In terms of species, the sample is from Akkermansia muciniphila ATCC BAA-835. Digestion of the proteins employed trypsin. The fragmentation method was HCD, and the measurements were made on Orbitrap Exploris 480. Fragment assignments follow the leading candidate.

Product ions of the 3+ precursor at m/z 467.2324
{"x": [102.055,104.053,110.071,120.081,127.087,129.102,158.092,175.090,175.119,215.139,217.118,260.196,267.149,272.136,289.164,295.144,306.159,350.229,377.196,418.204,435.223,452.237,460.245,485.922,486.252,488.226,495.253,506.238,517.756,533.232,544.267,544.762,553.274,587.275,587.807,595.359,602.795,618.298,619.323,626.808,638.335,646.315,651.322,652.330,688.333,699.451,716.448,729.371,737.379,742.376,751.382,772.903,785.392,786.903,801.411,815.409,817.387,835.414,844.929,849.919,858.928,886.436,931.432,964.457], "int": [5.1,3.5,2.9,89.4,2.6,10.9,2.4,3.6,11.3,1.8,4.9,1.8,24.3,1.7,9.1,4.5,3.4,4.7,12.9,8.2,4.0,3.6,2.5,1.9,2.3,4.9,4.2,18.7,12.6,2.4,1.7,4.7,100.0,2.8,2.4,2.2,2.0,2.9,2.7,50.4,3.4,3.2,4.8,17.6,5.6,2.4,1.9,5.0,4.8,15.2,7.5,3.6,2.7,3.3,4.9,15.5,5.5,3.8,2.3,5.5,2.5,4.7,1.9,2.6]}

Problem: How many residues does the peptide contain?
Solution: Its length is 11 residues.

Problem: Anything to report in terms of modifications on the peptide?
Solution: None.

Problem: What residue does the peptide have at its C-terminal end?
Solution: R = arginine.

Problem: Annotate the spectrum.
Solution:
E immonium	102.06
M immonium	104.05
F immonium	120.08
y1-NH3	158.09
y1	175.12
a2	267.15
y2-NH3	272.14
y2	289.16
b2	295.14
y3	418.20
y7^2	452.24
y8^2	517.76
y4	533.23
y9-H2O^2	544.27
y9-NH3^2	544.76
y9^2	553.27
y10-NH3^2	618.30
y10^2	626.81
y5	646.32
y6-NH3	785.39
y7-NH3	886.44

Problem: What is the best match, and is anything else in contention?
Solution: FFAMTRLDENR (99%)

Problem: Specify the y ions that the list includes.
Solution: y1, y2, y3, y4, y5, y7, y8, y9 and y10.

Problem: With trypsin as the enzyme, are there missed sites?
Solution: Yes, 1; the enzyme did not cut after R6.